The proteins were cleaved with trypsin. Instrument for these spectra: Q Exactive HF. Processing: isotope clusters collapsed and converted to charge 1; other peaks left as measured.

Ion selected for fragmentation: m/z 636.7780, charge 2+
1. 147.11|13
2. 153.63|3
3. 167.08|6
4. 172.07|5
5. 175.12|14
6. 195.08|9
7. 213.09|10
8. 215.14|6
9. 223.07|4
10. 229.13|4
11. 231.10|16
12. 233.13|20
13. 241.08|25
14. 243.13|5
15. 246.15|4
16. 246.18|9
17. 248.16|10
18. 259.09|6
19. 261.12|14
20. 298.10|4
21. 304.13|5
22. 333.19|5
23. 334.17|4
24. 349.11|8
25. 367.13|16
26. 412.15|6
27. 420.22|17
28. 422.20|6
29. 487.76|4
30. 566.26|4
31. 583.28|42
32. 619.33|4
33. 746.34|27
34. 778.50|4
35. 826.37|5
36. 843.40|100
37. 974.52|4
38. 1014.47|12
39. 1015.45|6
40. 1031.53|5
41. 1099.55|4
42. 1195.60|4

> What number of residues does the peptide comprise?
The peptide has 11 residues.

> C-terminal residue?
R (arginine).

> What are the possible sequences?
EEGNPYYSSAR
Confidence: very high

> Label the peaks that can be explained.
172.07 is GN internal | 175.12 is y1+ | 229.13 is y2-NH3+ | 231.10 is a2+ | 233.13 is PY-CO internal | 241.08 is b2-H2O+ | 246.15 is y2+ | 259.09 is b2+ | 261.12 is PY internal | 298.10 is b3-H2O+ | 333.19 is y3+ | 412.15 is b4-H2O+ | 420.22 is y4+ | 422.20 is y7++ | 566.26 is y5-NH3+ | 583.28 is y5+ | 746.34 is y6+ | 826.37 is y7-NH3+ | 843.40 is y7+ | 1014.47 is y9+

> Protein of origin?
Methylcrotonoyl-CoA carboxylase beta chain, mitochondrial (MCCC2, Q9HCC0), residues 515 to 525.

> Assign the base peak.
m/z 843.40 is due to y7+, that is, the last 7 residues (PYYSSAR), charge 1+.

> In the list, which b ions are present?
b2.